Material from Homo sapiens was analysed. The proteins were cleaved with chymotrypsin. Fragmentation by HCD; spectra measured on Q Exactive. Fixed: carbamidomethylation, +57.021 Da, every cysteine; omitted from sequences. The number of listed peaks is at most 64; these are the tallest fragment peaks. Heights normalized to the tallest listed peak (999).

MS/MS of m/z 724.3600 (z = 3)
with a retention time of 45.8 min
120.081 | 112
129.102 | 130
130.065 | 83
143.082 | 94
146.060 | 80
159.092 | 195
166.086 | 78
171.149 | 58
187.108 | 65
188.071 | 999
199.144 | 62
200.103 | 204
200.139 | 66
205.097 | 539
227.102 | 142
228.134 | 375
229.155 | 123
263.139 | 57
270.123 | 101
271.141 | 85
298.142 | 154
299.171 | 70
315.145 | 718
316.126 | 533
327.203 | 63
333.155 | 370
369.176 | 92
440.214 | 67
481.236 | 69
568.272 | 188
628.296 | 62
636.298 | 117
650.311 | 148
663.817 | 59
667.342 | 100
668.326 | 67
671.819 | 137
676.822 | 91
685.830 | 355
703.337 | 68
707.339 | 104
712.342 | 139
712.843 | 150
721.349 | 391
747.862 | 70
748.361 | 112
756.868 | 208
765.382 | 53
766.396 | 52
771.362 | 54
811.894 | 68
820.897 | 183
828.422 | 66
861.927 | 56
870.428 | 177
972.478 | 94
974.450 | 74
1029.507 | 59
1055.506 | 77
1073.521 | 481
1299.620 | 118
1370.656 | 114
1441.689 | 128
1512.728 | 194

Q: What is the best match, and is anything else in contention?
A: VSNEELRGSTPEAAAQVVQW - 0.99

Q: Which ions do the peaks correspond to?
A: 143.082: internal AA | 159.092: immonium W | 171.149: internal VV-CO | 187.108: b2 | 199.144: internal VV | 200.103: internal AQ | 200.139: internal QV-CO | 205.097: y1 | 227.102: internal PE | 228.134: internal QV | 271.141: internal AAQ | 299.171: internal AQV | 315.145: y2-H2O | 316.126: y2-NH3 | 327.203: internal QVV | 333.155: y2 | 369.176: internal PEAA | 440.214: internal PEAAA | 568.272: internal PEAAAQ | 650.311: b12++ | 676.822: b13-H2O++ | 685.830: b13++ | 712.342: b14-H2O++ | 712.843: b14-NH3++ | 721.349: b14++ | 747.862: b15-H2O++ | 748.361: b15-NH3++ | 756.868: b15++ | 811.894: b16-H2O++ | 820.897: b16++ | 828.422: b7 | 870.428: b17++ | 972.478: b9 | 1055.506: b10-H2O | 1073.521: b10 | 1299.620: b12 | 1370.656: b13 | 1441.689: b14 | 1512.728: b15

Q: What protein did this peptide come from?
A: Elongation factor 1-gamma (EEF1G, P26641), residues 79 to 98.

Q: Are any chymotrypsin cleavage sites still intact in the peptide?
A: Number missed: 1, directly after L6.